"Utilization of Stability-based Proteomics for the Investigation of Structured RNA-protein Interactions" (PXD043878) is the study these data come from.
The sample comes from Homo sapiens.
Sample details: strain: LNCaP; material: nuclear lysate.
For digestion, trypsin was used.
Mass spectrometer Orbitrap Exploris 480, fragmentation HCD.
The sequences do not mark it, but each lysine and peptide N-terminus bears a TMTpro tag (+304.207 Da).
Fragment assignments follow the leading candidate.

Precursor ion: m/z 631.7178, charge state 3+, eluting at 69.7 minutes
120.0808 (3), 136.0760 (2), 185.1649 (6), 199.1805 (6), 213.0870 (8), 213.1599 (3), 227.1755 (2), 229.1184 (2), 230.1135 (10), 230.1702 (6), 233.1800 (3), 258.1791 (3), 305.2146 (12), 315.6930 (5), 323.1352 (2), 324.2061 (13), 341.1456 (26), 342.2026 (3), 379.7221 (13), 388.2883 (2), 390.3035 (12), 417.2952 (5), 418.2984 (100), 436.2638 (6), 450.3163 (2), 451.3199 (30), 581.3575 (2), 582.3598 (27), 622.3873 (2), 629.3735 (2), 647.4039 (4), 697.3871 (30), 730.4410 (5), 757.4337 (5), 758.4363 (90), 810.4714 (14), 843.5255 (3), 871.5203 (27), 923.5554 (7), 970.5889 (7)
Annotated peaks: internal LV-CO at 185.1649 | internal IL-CO at 199.1805 | internal PD at 213.0870 | internal LV at 213.1599 | internal IL at 227.1755 | internal LD at 229.1184 | tag ion at 305.2146 | internal PDQ at 341.1456 | internal ILD at 342.2026 | a(1) at 390.3035 | b(1) at 418.2984 | y(1) at 451.3199 | y(2) at 582.3598 | y(3) at 697.3871 | a(4) at 730.4410 | b(4) at 758.4363 | y(4) at 810.4714 | a(5) at 843.5255 | b(5) at 871.5203 | y(5) at 923.5554 | b(6) at 970.5889
Sequence: IPDQLVILDMK
How sure: 0.99
Modified residues: only the fixed ones
Elemental formula: C74[13C]14H151N15[15N]4O23S
Monoisotopic mass: 1892.1302 Da
Bonds covered: 8 of 10
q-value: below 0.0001
Source protein: Transmembrane emp24 domain-containing protein 10 (TMED10, P49755)
Location: 117-127
Precursor neutral mass: 1892.132 Da